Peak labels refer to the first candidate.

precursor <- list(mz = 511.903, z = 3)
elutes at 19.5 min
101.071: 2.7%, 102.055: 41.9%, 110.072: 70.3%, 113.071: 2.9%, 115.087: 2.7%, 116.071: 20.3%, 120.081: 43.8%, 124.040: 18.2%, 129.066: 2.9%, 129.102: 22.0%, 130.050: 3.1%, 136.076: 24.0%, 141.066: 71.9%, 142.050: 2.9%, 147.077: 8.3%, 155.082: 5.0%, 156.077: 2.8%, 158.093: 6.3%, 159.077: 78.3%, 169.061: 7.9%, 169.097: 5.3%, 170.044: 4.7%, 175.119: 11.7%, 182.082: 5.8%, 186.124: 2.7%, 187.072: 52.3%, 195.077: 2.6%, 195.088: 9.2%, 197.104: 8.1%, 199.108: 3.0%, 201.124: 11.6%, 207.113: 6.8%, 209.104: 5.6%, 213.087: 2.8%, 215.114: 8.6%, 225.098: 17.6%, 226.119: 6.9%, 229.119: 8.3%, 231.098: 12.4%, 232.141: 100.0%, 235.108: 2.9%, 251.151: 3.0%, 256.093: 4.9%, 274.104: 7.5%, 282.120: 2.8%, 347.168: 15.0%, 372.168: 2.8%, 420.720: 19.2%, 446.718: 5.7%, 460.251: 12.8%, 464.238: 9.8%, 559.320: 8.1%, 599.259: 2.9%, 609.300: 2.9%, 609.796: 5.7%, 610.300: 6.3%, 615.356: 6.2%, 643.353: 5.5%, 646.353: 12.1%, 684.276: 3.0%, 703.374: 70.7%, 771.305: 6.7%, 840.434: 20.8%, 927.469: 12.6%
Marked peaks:
  175.12 y1+ +R
  232.14 y2+ +G
  347.17 y3+ +D
  460.25 y4+ +I
  559.32 y5+ +V
  646.35 y6+ +S
  703.37 y7+ +G
  840.43 y8+ +H
  420.72 y8++
  927.47 y9+ +S
  464.24 y9++
  609.80 y12++ +GSF
  187.07 b2+ +GE
  158.09 y1-NH3+
  215.11 y2-NH3+
  169.06 b2-H2O+
  159.08 a2+
  195.09 internal-HG
  197.10 internal-SH-CO
  201.12 internal-ID-CO
  207.11 internal-SF-CO
  225.10 internal-SH
  229.12 internal-ID
  235.11 internal-SF
  256.09 internal-EGS-H2O
  274.10 internal-EGS
  282.12 internal-SHG
  372.17 internal-FSH
  102.06 imm(E)
  110.07 imm(H)
  120.08 imm(F)
  610.30 y12++ isotope
Rank 1: GEEGSFSHGSVIDGR
Chance of being right: 0.99
Theoretical neutral mass: 1532.6855 Da
Matched intensity: 72%
Taxon: Homo sapiens
Observed mass: 1532.687 Da

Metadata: This sample is of Homo sapiens origin. Sample details: strain: EBV-transformed B-lymphoblastoid cell line; material: cells; medium: RPMI with 10% fetal calf serum; extract: HLA-DQ bound peptides, anti-DQ affinity purification and acid elution; method: nano-LC C18, Q Exactive data-dependent acquisition, positive mode. Fragmentation: HCD.